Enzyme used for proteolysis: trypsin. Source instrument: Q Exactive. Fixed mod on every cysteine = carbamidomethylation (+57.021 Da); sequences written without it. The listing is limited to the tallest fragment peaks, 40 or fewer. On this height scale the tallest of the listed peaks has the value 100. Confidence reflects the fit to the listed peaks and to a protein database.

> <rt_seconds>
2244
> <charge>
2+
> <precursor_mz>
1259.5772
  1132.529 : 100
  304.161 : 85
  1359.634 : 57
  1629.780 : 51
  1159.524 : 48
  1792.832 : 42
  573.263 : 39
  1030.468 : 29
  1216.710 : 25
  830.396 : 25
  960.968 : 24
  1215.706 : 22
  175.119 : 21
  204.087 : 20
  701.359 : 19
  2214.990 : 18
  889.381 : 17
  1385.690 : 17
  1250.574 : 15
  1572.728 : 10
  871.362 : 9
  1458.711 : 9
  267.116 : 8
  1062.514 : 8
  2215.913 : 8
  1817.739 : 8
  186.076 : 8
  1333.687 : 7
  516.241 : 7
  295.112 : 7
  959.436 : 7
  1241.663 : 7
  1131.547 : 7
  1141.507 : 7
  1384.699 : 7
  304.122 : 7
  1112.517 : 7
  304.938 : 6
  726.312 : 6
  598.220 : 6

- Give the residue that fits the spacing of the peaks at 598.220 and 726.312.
  Taking the difference yields 128.092, in agreement with lysine (K), residue mass 128.095.

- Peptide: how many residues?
  A total of 22 residues.

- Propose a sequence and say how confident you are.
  {"YMTSDKYGNVTVEAEEKGPDER": "secure"}

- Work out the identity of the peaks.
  [(175.119, "y1"), (267.116, "a2"), (295.112, "b2"), (304.161, "y2"), (516.241, "y4"), (573.263, "y5"), (598.220, "b5"), (701.359, "y6"), (726.312, "b6"), (830.396, "y7"), (871.362, "b7-H2O"), (889.381, "b7"), (959.436, "y8"), (960.968, "y17 2+"), (1030.468, "y9"), (1112.517, "y20 2+"), (1141.507, "b10-H2O"), (1159.524, "b10"), (1250.574, "p-H2O 2+"), (1359.634, "b12"), (1458.711, "y13"), (1572.728, "y14"), (1629.780, "y15"), (1792.832, "y16"), (2214.990, "b20")]

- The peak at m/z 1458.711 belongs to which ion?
  At m/z 1458.711 the ion is y13, which denotes the last 13 residues (VTVEAEEKGPDER), charge 1+.

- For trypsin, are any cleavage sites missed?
  Count: 2. Location: after K6 and K17.